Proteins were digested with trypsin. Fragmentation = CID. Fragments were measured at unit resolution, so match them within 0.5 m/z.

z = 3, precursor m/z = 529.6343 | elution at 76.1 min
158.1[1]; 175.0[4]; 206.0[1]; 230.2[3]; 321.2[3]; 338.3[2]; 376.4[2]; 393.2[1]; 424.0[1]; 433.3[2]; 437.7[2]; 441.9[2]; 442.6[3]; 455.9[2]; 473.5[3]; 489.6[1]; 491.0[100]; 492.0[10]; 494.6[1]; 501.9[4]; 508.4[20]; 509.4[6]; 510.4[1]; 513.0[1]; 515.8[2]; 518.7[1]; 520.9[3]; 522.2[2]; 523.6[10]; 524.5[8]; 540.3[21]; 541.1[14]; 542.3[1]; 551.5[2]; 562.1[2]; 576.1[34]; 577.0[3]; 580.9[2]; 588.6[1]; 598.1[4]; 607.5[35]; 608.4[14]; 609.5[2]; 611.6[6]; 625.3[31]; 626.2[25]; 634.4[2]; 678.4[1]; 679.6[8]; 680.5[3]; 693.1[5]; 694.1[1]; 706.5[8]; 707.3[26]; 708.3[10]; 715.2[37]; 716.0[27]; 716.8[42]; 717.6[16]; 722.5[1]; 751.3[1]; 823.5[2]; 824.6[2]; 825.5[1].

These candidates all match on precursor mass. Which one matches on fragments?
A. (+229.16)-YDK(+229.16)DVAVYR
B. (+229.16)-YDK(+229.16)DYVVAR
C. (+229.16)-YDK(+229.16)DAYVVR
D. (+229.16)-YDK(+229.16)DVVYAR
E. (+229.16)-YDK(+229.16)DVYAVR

A: (+229.16)-YDK(+229.16)DVAVYR. A count of matched b and y ions gives 14 for A, 10 for B, 10 for C, 10 for D and 10 for E.

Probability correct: 99%
Assignments: 175.0 = y_1; 321.2 = y_2-NH3; 491.0 = b_4 2+; 508.4 = y_4 or b_2; 540.3 = y_7 2+ or b_5 2+; 576.1 = b_6 2+; 598.1 = y_8 2+; 607.5 = y_5; 608.4 = y_5 isotope; 625.3 = b_7 2+; 707.3 = b_8 2+